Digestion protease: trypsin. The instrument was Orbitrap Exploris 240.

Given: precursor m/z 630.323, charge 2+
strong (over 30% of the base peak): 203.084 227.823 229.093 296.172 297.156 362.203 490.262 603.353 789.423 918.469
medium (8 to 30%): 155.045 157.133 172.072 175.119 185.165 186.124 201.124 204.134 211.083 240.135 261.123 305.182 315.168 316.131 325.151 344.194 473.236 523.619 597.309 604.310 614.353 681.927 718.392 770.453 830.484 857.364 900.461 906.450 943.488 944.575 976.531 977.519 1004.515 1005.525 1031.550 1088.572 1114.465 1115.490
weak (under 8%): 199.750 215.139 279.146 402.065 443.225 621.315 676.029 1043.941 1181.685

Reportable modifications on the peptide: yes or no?
None.

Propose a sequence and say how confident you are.
GNGIEWLQGTGK
Certainty: confident, 99%

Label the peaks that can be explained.
y8	918.469
b3	229.093
y7	789.423
y6	603.353
y4	362.203
y5	490.262
y8-H2O	900.461
b2	172.072
y5-NH3	473.236
y9	1031.550
y2	204.134
b3-H2O	211.083
y10	1088.572
b4-NH3	325.151
b2-NH3	155.045
y4-H2O	344.194
internal-EW	316.131
y2-H2O	186.124
y3	305.182
p-H2O^2+	621.315

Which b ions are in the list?
b2 and b3.

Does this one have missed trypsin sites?
None were missed.